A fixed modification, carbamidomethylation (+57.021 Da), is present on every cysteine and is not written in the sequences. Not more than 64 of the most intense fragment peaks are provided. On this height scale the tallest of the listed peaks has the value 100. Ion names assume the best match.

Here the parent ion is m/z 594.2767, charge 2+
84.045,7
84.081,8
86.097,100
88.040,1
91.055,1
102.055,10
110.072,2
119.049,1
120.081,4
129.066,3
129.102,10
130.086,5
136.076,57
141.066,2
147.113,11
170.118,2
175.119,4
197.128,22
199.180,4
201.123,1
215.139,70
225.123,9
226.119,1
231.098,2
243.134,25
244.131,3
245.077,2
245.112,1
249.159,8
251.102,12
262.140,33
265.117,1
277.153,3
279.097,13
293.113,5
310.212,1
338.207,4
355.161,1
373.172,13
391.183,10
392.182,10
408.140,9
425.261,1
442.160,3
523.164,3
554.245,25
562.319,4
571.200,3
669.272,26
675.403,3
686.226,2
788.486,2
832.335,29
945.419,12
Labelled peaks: 147.113 is y1 +K, 262.140 is y2 +D, 391.183 is y3 +E, 554.245 is y4 +Y, 669.272 is y5 +D, 832.335 is y6 +Y, 945.419 is y7 +L, 243.134 is b2 +EL, 129.102 is y1-H2O, 130.086 is y1-NH3, 244.131 is y2-H2O, 245.112 is y2-NH3, 373.172 is y3-H2O, 225.123 is b2-H2O, 338.207 is b3-H2O, 102.055 is a1, 215.139 is a2, 245.077 is internal ED, 249.159 is internal LY-CO, 251.102 is internal YD-CO, 265.117 is internal YE-CO, 277.153 is internal LY, 279.097 is internal YD, 293.113 is internal YE, 392.182 is internal LYD, 408.140 is internal DYE, 442.160 is internal YDY, 523.164 is internal DYED, 571.200 is internal YDYE, 84.045 is imm(E-H2O), 84.081 is imm(K-NH3), 86.097 is imm(L/I), 88.040 is imm(D), 136.076 is imm(Y)
Top candidate: ELLYDYEDK [firm]
Modifications: none; Cleavages seen: 7 of 8; Protein match: Serine hydroxymethyltransferase (LOC100499635, C6ZJZ0); Residues: 312-320; Species: Glycine max; Residues the ladder does not order: E1-L2

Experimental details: The sample originates from Glycine max. Protease: trypsin. MS used: Q Exactive HF.